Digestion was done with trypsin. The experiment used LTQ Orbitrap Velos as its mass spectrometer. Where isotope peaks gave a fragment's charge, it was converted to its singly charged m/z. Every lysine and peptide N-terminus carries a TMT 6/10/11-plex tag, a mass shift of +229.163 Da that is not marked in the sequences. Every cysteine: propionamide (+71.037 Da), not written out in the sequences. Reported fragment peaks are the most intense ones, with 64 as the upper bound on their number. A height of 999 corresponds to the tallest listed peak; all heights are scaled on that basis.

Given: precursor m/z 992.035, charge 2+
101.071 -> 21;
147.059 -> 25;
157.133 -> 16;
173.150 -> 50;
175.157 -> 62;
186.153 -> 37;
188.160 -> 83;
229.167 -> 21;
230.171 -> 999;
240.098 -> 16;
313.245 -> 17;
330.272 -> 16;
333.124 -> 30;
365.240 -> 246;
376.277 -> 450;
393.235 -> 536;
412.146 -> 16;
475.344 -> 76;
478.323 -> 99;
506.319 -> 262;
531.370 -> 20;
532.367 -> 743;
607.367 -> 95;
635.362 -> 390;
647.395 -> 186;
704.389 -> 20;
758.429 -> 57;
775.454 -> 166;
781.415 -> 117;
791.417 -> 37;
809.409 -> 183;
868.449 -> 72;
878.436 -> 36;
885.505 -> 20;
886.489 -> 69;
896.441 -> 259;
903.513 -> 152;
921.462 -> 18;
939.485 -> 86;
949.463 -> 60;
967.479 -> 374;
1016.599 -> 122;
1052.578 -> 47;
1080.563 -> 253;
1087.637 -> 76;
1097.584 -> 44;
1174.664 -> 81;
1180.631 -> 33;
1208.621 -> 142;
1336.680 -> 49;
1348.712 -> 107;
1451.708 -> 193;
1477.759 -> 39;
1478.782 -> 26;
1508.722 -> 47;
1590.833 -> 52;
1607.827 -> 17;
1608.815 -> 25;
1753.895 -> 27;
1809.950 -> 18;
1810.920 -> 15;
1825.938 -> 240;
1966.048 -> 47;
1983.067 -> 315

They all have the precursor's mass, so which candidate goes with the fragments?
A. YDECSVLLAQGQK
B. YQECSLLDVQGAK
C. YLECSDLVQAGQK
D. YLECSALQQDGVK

Chosen: D (YLECSALQQDGVK).

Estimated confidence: 99%
Assigned peaks:
- immonium Q, 101.071
- cleaved tag, 230.171
- CSA internal, 333.124
- a1, 365.240
- y1, 376.277
- b1, 393.235
- y2, 475.344
- a2, 478.323
- b2, 506.319
- y3, 532.367
- a3, 607.367
- b3, 635.362
- y4, 647.395
- y5-NH3, 758.429
- y5, 775.454
- a4, 781.415
- b4, 809.409
- a5, 868.449
- b5-H2O, 878.436
- y6-H2O, 885.505
- y6-NH3, 886.489
- b5, 896.441
- y6, 903.513
- a6, 939.485
- b6-H2O, 949.463
- b6, 967.479
- y7, 1016.599
- b7, 1080.563
- y8, 1087.637
- y9, 1174.664
- a8, 1180.631
- b8, 1208.621
- b9, 1336.680
- y10, 1348.712
- b10, 1451.708
- y11, 1477.759
- b11, 1508.722
- y12, 1590.833
- parent, 1983.067